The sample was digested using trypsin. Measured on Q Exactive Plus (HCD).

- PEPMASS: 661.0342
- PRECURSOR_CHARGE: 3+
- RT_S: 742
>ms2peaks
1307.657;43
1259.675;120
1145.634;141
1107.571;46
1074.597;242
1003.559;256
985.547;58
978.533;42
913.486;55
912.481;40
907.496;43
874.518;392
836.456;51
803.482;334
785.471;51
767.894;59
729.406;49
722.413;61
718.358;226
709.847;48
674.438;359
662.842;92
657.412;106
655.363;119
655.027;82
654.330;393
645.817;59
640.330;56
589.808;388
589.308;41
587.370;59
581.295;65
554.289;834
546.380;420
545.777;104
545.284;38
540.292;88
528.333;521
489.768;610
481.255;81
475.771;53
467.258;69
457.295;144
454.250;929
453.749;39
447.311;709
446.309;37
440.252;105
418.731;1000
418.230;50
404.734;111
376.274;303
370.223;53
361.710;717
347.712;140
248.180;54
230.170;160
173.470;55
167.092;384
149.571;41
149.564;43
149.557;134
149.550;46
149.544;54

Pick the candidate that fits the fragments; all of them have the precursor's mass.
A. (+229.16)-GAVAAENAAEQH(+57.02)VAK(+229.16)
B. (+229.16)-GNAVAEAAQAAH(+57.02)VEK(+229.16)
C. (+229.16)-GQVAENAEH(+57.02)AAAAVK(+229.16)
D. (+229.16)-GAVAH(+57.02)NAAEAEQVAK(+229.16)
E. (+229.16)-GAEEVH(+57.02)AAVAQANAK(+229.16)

Option D: (+229.16)-GAVAH(+57.02)NAAEAEQVAK(+229.16). Looking at matched b and y ions, we get 8 for A, 2 for B, 3 for C, 27 for D and 3 for E.

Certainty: 0.90
Fragment annotation: [(418.731, "b6^2"), (454.250, "b7^2"), (554.289, "b9^2"), (361.710, "b5^2"), (447.311, "y2"), (489.768, "b8^2"), (528.333, "b4"), (546.380, "y3"), (654.330, "b11^2"), (874.518, "y6"), (589.808, "b10^2"), (674.438, "y4"), (803.482, "y5"), (376.274, "y1"), (1003.559, "y7"), (1074.597, "y8"), (718.358, "b12^2"), (230.170, "intact tag"), (457.295, "b3"), (1145.634, "y9"), (1259.675, "y10"), (655.363, "parent-17^3"), (657.412, "y4-17"), (545.777, "b9-17^2"), (655.027, "parent-18^3"), (481.255, "b8-17^2"), (581.295, "b10-17^2"), (722.413, "b5"), (767.894, "b13^2"), (645.817, "b11-17^2"), (985.547, "y7-18"), (836.456, "b6"), (785.471, "y5-18"), (709.847, "b12-17^2"), (1107.571, "b9"), (907.496, "b7"), (1307.657, "b11"), (978.533, "b8"), (545.284, "b9-18^2")]